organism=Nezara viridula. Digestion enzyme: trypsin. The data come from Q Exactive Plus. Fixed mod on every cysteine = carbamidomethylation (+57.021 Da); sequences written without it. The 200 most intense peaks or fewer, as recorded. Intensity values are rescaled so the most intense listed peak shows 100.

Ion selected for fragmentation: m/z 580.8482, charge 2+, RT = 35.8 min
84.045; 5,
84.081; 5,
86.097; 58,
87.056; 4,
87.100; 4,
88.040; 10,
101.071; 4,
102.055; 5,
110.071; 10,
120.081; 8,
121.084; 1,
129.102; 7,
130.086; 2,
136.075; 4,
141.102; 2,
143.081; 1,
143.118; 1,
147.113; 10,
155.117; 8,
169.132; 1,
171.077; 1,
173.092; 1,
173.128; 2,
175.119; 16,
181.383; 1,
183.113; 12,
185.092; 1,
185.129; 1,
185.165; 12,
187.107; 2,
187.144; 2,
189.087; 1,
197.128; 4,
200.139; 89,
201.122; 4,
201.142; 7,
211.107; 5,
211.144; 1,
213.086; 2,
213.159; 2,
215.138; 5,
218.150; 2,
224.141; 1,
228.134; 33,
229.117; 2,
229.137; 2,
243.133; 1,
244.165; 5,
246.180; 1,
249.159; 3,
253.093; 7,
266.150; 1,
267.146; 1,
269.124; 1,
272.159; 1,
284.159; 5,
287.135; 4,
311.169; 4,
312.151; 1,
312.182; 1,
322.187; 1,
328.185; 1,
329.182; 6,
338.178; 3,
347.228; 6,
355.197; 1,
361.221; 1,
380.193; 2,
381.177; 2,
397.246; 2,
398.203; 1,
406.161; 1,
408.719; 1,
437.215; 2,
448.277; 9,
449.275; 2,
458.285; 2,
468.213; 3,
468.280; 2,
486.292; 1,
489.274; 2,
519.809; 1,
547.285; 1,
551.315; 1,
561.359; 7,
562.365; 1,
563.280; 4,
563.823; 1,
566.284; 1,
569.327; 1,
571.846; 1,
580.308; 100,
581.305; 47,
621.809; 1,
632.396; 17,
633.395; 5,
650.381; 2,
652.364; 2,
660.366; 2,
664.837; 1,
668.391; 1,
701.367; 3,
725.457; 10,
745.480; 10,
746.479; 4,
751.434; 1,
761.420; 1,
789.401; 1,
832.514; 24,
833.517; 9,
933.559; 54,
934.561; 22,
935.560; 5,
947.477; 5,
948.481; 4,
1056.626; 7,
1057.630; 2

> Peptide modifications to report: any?
The answer is no.

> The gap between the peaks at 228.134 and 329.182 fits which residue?
gap=101.048; residue=threonine (T); residue mass=101.048

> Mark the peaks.
147.113 = y1 | 246.180 = y2 | 347.228 = y3 | 448.277 = y4 | 561.359 = y5 | 632.396 = y6 | 745.480 = y7 | 832.514 = y8 | 933.559 = y9 | 228.134 = b2 | 329.182 = b3 | 129.102 = y1-H2O | 130.086 = y1-NH3 | 211.107 = b2-NH3 | 311.169 = b3-H2O | 398.203 = b4-H2O | 87.056 = a1 | 200.139 = a2 | 571.846 = precursor-H2O++ | 171.077 = int. TS-H2O | 173.128 = int. SL-CO | 183.113 = int. SL-H2O | 185.129 = int. LA | 187.144 = int. LT-CO | 189.087 = int. TS | 197.128 = int. LT-H2O | 201.122 = int. SL | 215.138 = int. LT | 272.159 = int. SLA | 84.081 = imm(K-NH3) | 86.097 = imm(L/I) | 87.100 = imm(L/I) isotope | 201.142 = a2 isotope | 229.137 = b2 isotope | 562.365 = y5 isotope | 633.395 = y6 isotope | 746.479 = y7 isotope | 833.517 = y8 isotope | 934.561 = y9 isotope | 935.560 = y9 2nd isotope

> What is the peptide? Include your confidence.
* NLTSLALTTVK, very strong

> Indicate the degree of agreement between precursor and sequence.
Computed m/z 580.8479, giving +0.5 ppm error.

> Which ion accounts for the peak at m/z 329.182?
The peak at m/z 329.182 belongs to b3, i.e. the first 3 residues (NLT), charge 1+.

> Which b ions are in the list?
b2 and b3.